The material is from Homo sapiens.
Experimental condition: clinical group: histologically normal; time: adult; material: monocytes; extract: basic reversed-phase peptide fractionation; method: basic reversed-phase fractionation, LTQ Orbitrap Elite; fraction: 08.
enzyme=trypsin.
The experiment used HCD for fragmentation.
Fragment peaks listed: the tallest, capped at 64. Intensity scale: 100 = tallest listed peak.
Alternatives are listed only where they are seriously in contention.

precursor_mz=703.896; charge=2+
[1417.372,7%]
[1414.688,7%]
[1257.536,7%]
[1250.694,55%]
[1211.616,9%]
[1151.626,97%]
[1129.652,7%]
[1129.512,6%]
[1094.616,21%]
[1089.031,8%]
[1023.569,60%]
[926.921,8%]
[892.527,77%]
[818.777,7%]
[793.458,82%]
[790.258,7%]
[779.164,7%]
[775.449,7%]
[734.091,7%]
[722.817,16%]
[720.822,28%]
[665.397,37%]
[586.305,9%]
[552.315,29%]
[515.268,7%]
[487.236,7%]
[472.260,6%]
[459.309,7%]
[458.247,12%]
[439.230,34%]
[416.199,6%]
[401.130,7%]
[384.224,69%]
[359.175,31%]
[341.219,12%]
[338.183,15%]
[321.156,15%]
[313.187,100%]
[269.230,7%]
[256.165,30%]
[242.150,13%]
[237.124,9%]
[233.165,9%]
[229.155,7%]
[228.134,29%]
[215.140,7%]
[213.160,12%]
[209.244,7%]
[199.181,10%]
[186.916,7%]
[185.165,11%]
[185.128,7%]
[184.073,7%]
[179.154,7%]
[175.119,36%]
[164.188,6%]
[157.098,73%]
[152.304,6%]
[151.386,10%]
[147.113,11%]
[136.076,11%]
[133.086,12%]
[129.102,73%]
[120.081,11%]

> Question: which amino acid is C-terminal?
Arginine, i.e. R.

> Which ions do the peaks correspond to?
129.102 is a1, 136.076 is Y immonium, 157.098 is b1, 175.119 is y1, 215.140 is int IT, 228.134 is int VQ, 242.150 is int QI, 256.165 is b2, 313.187 is b3, 321.156 is y2-17, 338.183 is y2, 341.219 is int VQI, 359.175 is int MVQ, 384.224 is b4, 439.230 is y3, 472.260 is int MVQI, 515.268 is b5, 552.315 is y4, 665.397 is y5, 775.449 is y6-18, 793.458 is y6, 892.527 is y7, 1023.569 is y8, 1151.626 is y10, 1250.694 is y11

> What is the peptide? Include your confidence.
- [Carbamyl]-IVGAMVQIITYR [confident, 99%]

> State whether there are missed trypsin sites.
Zero missed sites.

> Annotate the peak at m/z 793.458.
m/z 793.458: y6, the last 6 residues (QIITYR), charge 1+.